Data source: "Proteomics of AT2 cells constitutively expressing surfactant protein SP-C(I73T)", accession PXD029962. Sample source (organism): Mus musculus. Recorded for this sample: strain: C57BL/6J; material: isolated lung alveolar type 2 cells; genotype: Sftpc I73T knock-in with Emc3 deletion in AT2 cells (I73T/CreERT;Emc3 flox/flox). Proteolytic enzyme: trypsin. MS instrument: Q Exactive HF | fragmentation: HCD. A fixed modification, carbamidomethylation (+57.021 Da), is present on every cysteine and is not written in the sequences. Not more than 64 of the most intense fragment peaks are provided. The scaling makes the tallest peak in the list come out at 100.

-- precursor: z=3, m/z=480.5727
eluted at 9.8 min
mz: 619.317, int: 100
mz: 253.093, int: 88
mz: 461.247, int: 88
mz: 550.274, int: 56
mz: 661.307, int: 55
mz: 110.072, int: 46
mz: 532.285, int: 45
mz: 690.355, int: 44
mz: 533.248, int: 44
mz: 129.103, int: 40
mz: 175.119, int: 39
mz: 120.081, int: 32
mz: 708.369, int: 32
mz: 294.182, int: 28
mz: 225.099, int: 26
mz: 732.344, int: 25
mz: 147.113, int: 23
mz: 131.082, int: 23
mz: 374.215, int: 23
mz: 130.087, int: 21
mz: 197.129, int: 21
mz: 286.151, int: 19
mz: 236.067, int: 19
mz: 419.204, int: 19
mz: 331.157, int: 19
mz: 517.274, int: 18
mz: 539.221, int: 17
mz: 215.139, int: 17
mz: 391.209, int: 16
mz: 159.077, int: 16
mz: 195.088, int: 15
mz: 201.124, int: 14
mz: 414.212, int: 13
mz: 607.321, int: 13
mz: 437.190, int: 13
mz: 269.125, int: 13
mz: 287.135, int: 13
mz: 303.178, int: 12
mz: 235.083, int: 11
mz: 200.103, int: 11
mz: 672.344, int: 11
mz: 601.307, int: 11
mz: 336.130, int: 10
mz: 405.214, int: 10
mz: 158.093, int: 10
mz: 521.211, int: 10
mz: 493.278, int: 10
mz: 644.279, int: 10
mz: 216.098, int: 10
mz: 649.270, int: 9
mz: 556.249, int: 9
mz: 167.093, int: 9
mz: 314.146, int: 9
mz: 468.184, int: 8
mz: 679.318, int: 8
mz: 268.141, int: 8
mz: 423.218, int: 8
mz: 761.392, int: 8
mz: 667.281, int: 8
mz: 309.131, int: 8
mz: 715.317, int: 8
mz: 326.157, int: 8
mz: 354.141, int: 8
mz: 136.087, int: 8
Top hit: ELGHNQAASASAQR
Estimated confidence: 99%
Modifications: none | Precursor error: +3.4 ppm | Intensity explained: 55% | Bond coverage: 8 of 13 | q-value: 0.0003 | From protein: Nuclear mitotic apparatus protein 1 (Numa1, E9Q7G0) | Residues: 1173-1186 | Taxon: Mus musculus
Ions assigned: 175.119: y1; 303.178: y2; 374.215: y3; 461.247: y4; 532.285: y5; 619.317: y6; 690.355: y7; 761.392: y8; 679.318: b6; 158.093: y1-17; 286.151: y2-17; 601.307: y6-18; 672.344: y7-18; 419.204: b4-18; 533.248: b5-18; 661.307: b6-18; 331.157: b6-18^2; 732.344: b7-18; 215.139: a2; 131.082: internal-AS-28; 159.077: internal-AS; 167.093: internal-GH-28; 195.088: internal-GH; 200.103: internal-QA; 269.125: internal-SAQ-18; 287.135: internal-SAQ; 309.131: internal-GHN; 314.146: internal-NQA; 437.190: internal-GHNQ; 110.072: immonium H
Probable second peptide in the scan: DHTNAQFK/2 at m/z 480.73, with 147.113: y1; 253.093: b2; 294.182: y2; 354.141: b3; 468.184: b4; 493.278: y4; 539.221: b5; 607.321: y5; 667.281: b6; 708.369: y6